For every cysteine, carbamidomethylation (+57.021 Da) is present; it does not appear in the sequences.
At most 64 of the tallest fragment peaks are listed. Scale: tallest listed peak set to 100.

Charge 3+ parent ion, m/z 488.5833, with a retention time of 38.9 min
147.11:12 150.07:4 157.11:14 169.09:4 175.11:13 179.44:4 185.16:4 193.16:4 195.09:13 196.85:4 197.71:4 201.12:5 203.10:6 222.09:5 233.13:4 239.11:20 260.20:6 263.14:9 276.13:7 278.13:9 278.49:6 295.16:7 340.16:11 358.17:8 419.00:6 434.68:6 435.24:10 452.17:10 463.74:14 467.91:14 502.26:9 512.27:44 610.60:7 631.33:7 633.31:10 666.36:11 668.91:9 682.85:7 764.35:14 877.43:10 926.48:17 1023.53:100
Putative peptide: TTTHPPYFQMIK
Confidence: secure
Mods: none
Formula: C68H102N16O18S
Monoisotopic mass: 1462.7279 Da
Error: +0.1 ppm
Explained intensity: 59%
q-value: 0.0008
Observed mass: 1462.728 Da
Residues the ladder does not order: T3-H4, P6-Y7, F8-M10
Assignments:
mz,ion
147.11,y1
260.20,y2
666.36,y5
926.48,y7
463.74,y7^2
1023.53,y8
512.27,y8^2
631.33,y10^2
203.10,b2
175.11,a2
239.11,TH internal
276.13,FQ internal
340.16,TTH internal
358.17,PPY internal
764.35,PPYFQM internal

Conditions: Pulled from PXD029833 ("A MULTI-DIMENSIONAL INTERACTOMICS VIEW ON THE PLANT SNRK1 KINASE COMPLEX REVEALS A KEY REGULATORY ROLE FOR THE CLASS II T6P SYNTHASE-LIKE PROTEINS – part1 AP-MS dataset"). Origin (species): Arabidopsis thaliana. Peptides were generated by digestion with trypsin.